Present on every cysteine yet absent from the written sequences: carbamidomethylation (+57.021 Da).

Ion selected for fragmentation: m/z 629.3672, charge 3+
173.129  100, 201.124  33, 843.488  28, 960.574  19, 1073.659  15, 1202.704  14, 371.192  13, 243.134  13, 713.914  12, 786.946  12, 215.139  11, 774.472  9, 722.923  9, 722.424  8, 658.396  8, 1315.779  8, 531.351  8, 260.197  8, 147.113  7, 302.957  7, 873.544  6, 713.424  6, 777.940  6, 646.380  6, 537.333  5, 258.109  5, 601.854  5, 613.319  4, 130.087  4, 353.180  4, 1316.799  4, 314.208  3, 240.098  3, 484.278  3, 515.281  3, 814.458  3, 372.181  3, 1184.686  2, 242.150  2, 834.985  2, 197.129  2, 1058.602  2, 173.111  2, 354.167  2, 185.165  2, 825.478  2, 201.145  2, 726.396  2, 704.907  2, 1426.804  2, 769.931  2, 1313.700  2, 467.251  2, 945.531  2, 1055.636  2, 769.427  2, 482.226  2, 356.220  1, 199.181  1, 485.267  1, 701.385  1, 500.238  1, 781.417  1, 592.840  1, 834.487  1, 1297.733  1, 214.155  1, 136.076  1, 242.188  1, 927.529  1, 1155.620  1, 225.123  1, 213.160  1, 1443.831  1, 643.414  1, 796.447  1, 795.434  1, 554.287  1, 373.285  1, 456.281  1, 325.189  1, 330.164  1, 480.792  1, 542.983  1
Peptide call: TVLEQLELSVKDGTILK
Assignment confidence: 99%
Could also be: n/a
Mods: none
Error: +1.4 ppm
Explained intensity: 86%
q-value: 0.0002
Organism: Homo sapiens
Observed mass: 1885.080 Da
Order not fixed by the main ion series: T1-V2, G13-T14
Assignments:
y1 +K 147.113
y2 +L 260.197
y3 +I 373.285
y5 +GT 531.351
y6 +D 646.380
y7 +K 774.472
y8 +V 873.544
y9 +S 960.574
y9++ 480.792
y10 +L 1073.659
y10++ 537.333
y11 +E 1202.704
y11++ 601.854
y12 +L 1315.779
y12++ 658.396
y13 +Q 1443.831
y13++ 722.424
y14++ +E 786.946
y15++ +L 843.488
b2 +TV 201.124
b3 +L 314.208
y1-NH3 130.087
y2-H2O 242.188
y11-H2O 1184.686
y13-H2O++ 713.424
y13-NH3++ 713.914
y14-H2O++ 777.940
y15-H2O++ 834.487
b5-NH3 554.287
a2 173.129
VL-CO internal 185.165
TI-H2O internal 197.129
VL internal 213.160
QL-CO internal 214.155
TI internal 215.139
LE-H2O internal 225.123
EQ-H2O internal 240.098
QL internal 242.150
LE internal 243.134
EQ internal 258.109
ELS internal 330.164
LEQ-H2O internal 353.180
LEL internal 356.220
LEQ internal 371.192
LEQL internal 484.278
EQLE internal 500.238
y13++ isotope 722.923
y15-H2O++ isotope 834.985

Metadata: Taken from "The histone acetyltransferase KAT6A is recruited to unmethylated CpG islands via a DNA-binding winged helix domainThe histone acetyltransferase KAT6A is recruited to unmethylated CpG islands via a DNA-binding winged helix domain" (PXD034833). The sample was taken from Homo sapiens. Affinity purification–mass spectrometry to identify interaction partners of the histone acetyltransferase KAT6A. FLAG-HA-tagged wild-type KAT6A, a winged helix WH1 KQ-AA DNA-binding mutant and a FLAG-HA-GFP control were stably expressed in HEK293 cells and immunoprecipitated, in biological triplicates. The sample: strain: HEK293; material: cells; extract: FLAG immunoprecipitation. The protein sample was treated with trypsin for digestion. Recorded with HCD fragmentation (instrument: Q Exactive HF).